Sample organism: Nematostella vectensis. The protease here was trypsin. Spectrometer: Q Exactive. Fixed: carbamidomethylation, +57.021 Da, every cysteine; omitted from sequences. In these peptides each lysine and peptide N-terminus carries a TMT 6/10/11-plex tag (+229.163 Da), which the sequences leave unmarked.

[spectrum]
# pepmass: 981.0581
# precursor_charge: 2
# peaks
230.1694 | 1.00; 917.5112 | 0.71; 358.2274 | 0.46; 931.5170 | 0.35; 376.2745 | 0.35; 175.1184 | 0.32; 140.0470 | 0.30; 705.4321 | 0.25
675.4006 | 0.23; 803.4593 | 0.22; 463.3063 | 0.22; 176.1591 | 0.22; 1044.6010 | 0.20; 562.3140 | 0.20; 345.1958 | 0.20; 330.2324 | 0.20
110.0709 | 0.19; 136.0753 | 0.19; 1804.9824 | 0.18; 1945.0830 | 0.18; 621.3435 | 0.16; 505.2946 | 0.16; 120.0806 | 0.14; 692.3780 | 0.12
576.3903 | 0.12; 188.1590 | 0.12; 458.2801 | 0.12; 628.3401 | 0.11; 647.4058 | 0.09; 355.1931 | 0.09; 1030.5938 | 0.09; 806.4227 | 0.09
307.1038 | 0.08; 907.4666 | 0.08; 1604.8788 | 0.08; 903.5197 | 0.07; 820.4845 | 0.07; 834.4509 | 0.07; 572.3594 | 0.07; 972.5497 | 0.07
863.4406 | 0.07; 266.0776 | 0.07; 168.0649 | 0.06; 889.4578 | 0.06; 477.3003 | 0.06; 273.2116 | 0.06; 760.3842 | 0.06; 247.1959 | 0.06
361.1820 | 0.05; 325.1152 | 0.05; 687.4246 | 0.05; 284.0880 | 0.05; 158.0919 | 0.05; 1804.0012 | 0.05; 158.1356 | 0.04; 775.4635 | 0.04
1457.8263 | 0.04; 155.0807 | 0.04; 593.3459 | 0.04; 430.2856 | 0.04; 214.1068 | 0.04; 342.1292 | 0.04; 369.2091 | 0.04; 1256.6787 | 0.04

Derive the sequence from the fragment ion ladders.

Precursor m/z 981.0581, charge 2+, neutral mass 1960.102 Da.

y ladder, starting at 19.018 for water plus a proton, read from the C-terminus:
y1 376.2745: +357.2567 = K(+229.16)
y2 463.3063: +87.0318 = S
y3 576.3903: +113.0840 = L/I
y4 705.4321: +129.0418 = E
y6 917.5112: +212.0791 = possibly D + P (order not shown)
y7 1030.5938: +113.0826 = L/I
From the last y ion up to MH+: 930.52 = a stretch that the mass alone does not identify

Here is the b series, read from the N-terminus and starting from a proton (1.007):
b1 358.2274: +357.2201 = Q with the terminal +229.16
b2 505.2946: +147.0672 = F
b3 562.3140: +57.0194 = G
b4 675.4006: +113.0866 = L/I
b5 803.4593: +128.0587 = Q
b6 931.5170: +128.0577 = Q
b7 1044.6010: +113.0840 = L/I
b9 1256.6787: +212.0777 = possibly D + P (order not shown)

What the steps support is QFGLQQL<gap 212.0777>ELSK; they leave the rest open. Read L as L or I.

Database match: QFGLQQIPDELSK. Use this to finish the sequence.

The gap of 212.0777 is PD, calculated 212.080.
Calculated mass 1960.104 Da; observed 1960.102 Da.

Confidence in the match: high, 99%
Ions assigned: cleaved tag (230.1694), y6 (917.5112), b1 (358.2274), b6 (931.5170), y1 (376.2745), y4 (705.4321), b4 (675.4006), b5 (803.4593), y2 (463.3063), b7 (1044.6010), b3 (562.3140), a1 (330.2324), b2 (505.2946), F immonium (120.0806), y3 (576.3903), a4 (647.4058), y7 (1030.5938), a6 (903.5197), precursor-17^2 (972.5497), a2 (477.3003), y4-18 (687.4246), a5 (775.4635), internal-PDE (342.1292), b9 (1256.6787)